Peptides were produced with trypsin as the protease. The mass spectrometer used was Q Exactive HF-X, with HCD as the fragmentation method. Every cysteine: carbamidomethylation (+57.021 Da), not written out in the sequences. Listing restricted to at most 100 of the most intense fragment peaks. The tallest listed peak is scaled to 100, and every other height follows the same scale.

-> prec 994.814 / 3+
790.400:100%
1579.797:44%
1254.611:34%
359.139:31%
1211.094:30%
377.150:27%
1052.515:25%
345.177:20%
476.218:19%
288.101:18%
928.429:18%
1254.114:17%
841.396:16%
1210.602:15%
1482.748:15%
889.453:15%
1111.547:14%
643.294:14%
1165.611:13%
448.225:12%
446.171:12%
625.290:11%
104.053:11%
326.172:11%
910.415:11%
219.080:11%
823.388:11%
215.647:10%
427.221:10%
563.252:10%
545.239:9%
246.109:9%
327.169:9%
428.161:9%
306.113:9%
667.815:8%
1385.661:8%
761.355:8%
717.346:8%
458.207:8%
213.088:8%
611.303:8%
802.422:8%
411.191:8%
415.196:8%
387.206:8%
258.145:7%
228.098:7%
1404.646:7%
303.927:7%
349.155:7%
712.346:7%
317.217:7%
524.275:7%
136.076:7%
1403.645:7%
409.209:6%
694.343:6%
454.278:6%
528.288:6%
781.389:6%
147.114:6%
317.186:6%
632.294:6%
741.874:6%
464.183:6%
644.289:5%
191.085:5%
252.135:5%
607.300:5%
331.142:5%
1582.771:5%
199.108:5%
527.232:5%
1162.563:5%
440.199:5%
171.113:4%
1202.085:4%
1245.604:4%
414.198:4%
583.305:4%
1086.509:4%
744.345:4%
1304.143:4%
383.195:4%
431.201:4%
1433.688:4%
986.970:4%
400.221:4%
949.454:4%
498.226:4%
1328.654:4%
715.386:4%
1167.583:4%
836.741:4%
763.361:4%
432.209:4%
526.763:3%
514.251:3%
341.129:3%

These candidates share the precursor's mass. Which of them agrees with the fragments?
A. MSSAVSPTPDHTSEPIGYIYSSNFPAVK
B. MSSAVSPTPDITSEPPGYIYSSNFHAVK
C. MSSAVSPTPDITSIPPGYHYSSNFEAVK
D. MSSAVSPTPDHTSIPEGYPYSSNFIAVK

Candidate B, MSSAVSPTPDITSEPPGYIYSSNFHAVK. Matched fragment ions of the b and y series: 11 for A, 26 for B, 12 for C and 11 for D.

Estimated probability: 99%
Assignments: 147.114 is y(1); 317.217 is y(3); 454.278 is y(4); 715.386 is y(6); 802.422 is y(7); 889.453 is y(8); 1052.515 is y(9); 526.763 is y(9)++; 1165.611 is y(10); 583.305 is y(10)++; 1328.654 is y(11); 1482.748 is y(13); 741.874 is y(13)++; 1579.797 is y(14); 790.400 is y(14)++; 1111.547 is y(20)++; 1210.602 is y(22)++; 1254.114 is y(23)++; 219.080 is b(2); 306.113 is b(3); 377.150 is b(4); 476.218 is b(5); 563.252 is b(6); 761.355 is b(8); 1086.509 is b(11); 1403.645 is b(14); 781.389 is y(14)-H2O++; 1202.085 is y(22)-NH3++; 1245.604 is y(23)-NH3++; 288.101 is b(3)-H2O; 359.139 is b(4)-H2O; 458.207 is b(5)-H2O; 545.239 is b(6)-H2O; 191.085 is a(2); 349.155 is a(4); 448.225 is a(5); 171.113 is int(AV); 199.108 is int(PT); 213.088 is int(PD); 228.098 is int(SSA-H2O); 246.109 is int(SSA); 252.135 is int(PPG); 258.145 is int(SAV); 326.172 is int(PDI); 345.177 is int(SSAV); 383.195 is int(SPTP); 411.191 is int(PTPD); 415.196 is int(PPGY); 427.221 is int(TPDI); 514.251 is int(PDITS); 524.275 is int(PTPDI); 643.294 is int(PDITSE); 104.053 is immonium M; 136.076 is immonium Y; 1211.094 is y(22)++ isotope; 1254.611 is y(23)++ isotope; 1404.646 is b(14) isotope